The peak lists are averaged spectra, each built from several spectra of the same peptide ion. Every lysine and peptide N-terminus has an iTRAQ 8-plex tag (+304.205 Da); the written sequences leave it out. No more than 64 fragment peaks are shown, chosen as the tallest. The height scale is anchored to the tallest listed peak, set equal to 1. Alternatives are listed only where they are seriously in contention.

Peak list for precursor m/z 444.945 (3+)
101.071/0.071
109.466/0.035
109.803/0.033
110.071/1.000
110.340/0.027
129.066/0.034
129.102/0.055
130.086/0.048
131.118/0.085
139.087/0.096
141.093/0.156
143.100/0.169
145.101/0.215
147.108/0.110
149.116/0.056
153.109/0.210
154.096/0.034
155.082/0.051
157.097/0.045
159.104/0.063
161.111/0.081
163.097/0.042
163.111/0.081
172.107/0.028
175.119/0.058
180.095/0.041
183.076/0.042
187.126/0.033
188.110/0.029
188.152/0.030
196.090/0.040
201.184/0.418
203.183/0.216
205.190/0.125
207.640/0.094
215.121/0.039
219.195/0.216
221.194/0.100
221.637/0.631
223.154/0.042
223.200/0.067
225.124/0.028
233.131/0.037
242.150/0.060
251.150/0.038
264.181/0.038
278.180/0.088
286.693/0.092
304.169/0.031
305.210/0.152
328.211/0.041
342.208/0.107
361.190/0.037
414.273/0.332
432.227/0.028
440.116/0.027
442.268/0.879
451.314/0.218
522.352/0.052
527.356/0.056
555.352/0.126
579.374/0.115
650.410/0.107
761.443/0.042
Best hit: HLQAGAK (firm, 99%)
Modifications: only the fixed ones; Elemental formula: C45[13C]14H101N17[15N]2O15; Share of listed intensity explained: 52%; Bonds covered: 6 of 6; Organism: Arabidopsis thaliana; Order not shown by the fragments: none
Annotated peaks:
110.071: immonium H
442.268: b1
221.637: b1(2+)
414.273: a1
451.314: y1
305.210: intact tag
555.352: b2
579.374: y3
342.208: b3(2+)
650.410: y4
278.180: b2(2+)
101.071: immonium Q
242.150: internal LQ
527.356: a2
522.352: y2
761.443: y5-NH3
129.066: internal AG

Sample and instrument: The sample comes from Arabidopsis thaliana. Peptides were fragmented with HCD.